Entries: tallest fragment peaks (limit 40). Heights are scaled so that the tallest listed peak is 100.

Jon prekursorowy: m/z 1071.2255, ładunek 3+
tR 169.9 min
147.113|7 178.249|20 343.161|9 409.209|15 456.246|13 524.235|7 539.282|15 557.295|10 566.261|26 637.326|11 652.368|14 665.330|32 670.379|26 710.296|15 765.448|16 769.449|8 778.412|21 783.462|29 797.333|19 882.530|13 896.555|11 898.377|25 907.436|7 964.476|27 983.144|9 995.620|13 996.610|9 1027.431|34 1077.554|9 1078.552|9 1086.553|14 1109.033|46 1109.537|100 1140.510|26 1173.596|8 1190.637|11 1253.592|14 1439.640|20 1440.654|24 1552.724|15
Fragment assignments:
m/z 147.113: y(1)+
m/z 343.161: internal NEV
m/z 409.209: y(3)+
m/z 456.246: b(5)+
m/z 524.235: y(4)+
m/z 539.282: b(6)-H2O+
m/z 557.295: b(6)+
m/z 566.261: internal PPQNE
m/z 652.368: b(7)-H2O+
m/z 665.330: internal PPQNEV
m/z 670.379: b(7)+
m/z 710.296: y(6)+
m/z 765.448: b(8)-H2O+
m/z 783.462: b(8)+
m/z 797.333: y(7)+
m/z 896.555: b(9)+
m/z 898.377: y(8)+
m/z 995.620: b(10)+
m/z 1027.431: y(9)+
m/z 1109.033: y(20)++
m/z 1109.537: y(20)++ isotope
m/z 1140.510: y(10)+
m/z 1253.592: y(11)+
m/z 1439.640: y(13)+
m/z 1440.654: y(13)+ isotope
m/z 1552.724: y(14)+
Likeliest peptide: LGGLDTLIIVPPQNEVLGEIIETSGEDFDK
Assignment confidence: 0.98
Could also be: none
Modified residues: none
Theoretical neutral mass: 3210.6548 Da
Mass error: -0.0 ppm
Share of listed intensity explained: 77%
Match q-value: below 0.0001
Organism: Caenorhabditis elegans
Measured neutral mass: 3210.655 Da
Order not shown by the fragments: L1-D5, P11-V16, G18-E19, G25-E26, F28-D29

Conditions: The analysed material came from Caenorhabditis elegans. Conditions of this sample: material: whole body; genotype: wild type; treatment: Escherichia coli OP50 (control); time: 12 h post L4 (young adult); medium: peptone-free medium plates. Enzyme: trypsin. Note that the data were acquired on Orbitrap Fusion Lumos with HCD fragmentation.